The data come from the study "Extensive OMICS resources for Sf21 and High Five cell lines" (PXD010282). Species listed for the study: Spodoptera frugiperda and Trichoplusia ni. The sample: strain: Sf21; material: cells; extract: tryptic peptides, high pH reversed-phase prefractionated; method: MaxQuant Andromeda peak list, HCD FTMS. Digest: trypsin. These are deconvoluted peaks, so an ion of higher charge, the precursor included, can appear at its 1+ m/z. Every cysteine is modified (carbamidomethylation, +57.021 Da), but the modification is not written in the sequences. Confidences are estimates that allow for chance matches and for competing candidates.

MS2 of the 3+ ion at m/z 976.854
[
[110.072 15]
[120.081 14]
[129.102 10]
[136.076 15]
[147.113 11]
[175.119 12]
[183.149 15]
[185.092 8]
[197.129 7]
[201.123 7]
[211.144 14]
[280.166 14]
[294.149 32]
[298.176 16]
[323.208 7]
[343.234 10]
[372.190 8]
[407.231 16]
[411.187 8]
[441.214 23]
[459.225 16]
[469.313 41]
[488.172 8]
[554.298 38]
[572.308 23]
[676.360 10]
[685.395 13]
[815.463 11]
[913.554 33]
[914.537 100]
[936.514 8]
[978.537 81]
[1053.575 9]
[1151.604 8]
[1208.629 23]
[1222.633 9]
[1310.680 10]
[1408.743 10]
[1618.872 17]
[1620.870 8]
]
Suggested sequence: LPSLAQASIYHEPLSLGSQFLTESALR
Conf.: 0.90
PTMs: none | Calculated monoisotopic mass: 2927.5393 Da | Explained intensity: 27% | Backbone bonds with an ion: 9 of 26 | Observed mass: 2927.540 Da | Stretches of unproven order: L1-P2, L4-E12, P13-L14, S15-L16, S18-Q19, F20-L21, T22-L26
Assigned peaks: 110.072 imm H | 120.081 imm F | 136.076 imm Y | 175.119 y1 | 183.149 a2 | 211.144 b2 | 280.166 b3-H2O | 298.176 b3 | 676.360 y6 | 936.514 y8 | 1151.604 y10 | 1208.629 y11 | 1310.680 b12 | 1408.743 y13 | 1618.872 y15